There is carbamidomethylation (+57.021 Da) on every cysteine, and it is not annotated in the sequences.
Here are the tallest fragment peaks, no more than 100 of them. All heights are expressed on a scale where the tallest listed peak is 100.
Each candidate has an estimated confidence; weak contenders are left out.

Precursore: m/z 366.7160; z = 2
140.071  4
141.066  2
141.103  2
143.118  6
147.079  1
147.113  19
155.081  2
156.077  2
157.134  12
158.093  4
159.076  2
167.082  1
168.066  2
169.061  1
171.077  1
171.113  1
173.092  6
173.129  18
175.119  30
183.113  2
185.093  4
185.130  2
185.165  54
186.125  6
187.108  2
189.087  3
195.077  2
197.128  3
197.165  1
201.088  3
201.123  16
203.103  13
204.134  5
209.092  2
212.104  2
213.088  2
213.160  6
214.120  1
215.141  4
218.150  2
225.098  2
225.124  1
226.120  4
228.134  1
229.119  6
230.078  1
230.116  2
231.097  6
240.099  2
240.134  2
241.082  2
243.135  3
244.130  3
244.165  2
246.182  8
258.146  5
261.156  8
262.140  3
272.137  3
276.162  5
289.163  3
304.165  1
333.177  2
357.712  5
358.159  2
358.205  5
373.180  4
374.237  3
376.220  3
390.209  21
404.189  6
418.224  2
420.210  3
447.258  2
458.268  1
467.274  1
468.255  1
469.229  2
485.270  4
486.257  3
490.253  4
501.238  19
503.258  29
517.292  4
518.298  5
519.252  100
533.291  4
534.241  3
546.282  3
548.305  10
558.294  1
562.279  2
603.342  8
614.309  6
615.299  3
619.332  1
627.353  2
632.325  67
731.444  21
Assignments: 147.113 y1 +K, 218.150 y2 +A, 376.220 y4 +TG, 447.258 y5 +A, 548.305 y6 +T, 185.130 b2 +LA, 201.123 y2-NH3, 258.146 y3-NH3, 157.134 a2, 357.712 parent-H2O 2+, 358.205 parent-NH3 2+
Likeliest peptide: LATATGAK
Certainty: high
Theoretical neutral mass: 731.4178 Da | Mass error: -0.4 ppm | Matched intensity: 12% | Bonds covered: 5 of 7 | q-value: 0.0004 | Protein: WD repeat-containing protein 11 (WDR11, Q9BZH6) | Taxon: Homo sapiens | Measured neutral mass: 731.417 Da | Residues whose order the peaks leave open: L1-A2, T5-G6

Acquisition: Origin (species): Homo sapiens. The enzyme used for digestion was trypsin.